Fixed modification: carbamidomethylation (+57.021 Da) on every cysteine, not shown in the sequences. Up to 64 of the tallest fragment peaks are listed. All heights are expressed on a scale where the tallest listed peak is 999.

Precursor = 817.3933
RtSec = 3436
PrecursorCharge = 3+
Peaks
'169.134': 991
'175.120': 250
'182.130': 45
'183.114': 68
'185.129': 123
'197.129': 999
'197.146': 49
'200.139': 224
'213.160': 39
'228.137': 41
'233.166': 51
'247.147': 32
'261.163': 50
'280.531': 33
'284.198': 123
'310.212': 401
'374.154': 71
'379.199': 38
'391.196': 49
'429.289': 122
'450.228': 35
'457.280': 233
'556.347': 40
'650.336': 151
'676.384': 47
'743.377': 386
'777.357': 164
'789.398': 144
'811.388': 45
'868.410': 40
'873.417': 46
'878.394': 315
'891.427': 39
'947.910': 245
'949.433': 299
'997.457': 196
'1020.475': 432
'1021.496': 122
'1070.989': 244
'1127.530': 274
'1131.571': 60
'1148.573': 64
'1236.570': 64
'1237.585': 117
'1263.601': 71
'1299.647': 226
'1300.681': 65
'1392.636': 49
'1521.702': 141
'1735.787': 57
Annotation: 169.134 -> a2 | 175.120 -> y1 | 197.129 -> b2 | 200.139 -> internal KA | 213.160 -> internal VL | 233.166 -> internal LF-CO | 247.147 -> internal FV | 261.163 -> internal LF | 310.212 -> b3 | 391.196 -> y3 | 429.289 -> a4 | 457.280 -> b4 | 556.347 -> b5 | 777.357 -> y7 | 811.388 -> precursor-H2O^3 | 878.394 -> y8 | 947.910 -> y17^2 | 949.433 -> y9 | 997.457 -> y18^2 | 1020.475 -> y10 | 1021.496 -> b19-H2O^2 | 1070.989 -> y19^2 | 1127.530 -> y20^2 | 1148.573 -> y11 | 1263.601 -> y12 | 1392.636 -> y13 | 1521.702 -> y14
Candidates: {"PVLFVCNVEEDKAATGNSQSER": "high"}
Modifications: only the fixed ones
Molecular formula: C102H164N30O38S
Calculated monoisotopic mass: 2449.1544 Da
Share of listed intensity explained: 75%
Protein: Ribosome-binding ATPase YchF (ychF, A1AYV4)
Position in protein: 202-223
Neutral mass: 2449.158 Da
Residues whose order the peaks leave open: P1-V2, C6-V8, G16-Q19, S20-E21

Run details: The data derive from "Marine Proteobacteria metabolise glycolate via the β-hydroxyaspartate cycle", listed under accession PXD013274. Organism: Paracoccus denitrificans PD1222. Recorded for this sample: strain: PD1222; material: cells; time: mid-exponential phase; extract: SDS lysate, tryptic peptides (SP3). The peptides come from proteins digested with trypsin. The data come from Q Exactive.